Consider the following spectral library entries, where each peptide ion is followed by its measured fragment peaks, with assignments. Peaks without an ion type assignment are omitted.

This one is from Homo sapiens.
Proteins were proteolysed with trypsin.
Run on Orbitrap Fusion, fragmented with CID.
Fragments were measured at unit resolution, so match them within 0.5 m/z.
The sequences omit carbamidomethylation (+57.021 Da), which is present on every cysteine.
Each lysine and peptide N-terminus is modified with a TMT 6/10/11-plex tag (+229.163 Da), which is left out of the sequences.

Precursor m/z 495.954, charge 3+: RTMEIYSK
747.27, 40 (b4)
740.39, 40 (y4 iso1)
739.38, 128 (y4)
627.26, 67 (y3 iso1)
626.35, 272 (y3)
601.40, 48 (b3-NH3)
556.08, 204 (b7^2)
512.34, 96 (b6^2)
490.14, 335 (precursor-H2O^3)
463.47, 999 (y2)
430.89, 141 (b5^2)
377.34, 38 (y1 iso1)
376.35, 269 (y1)
374.44, 474 (b4^2)
Certainty: confident, 99%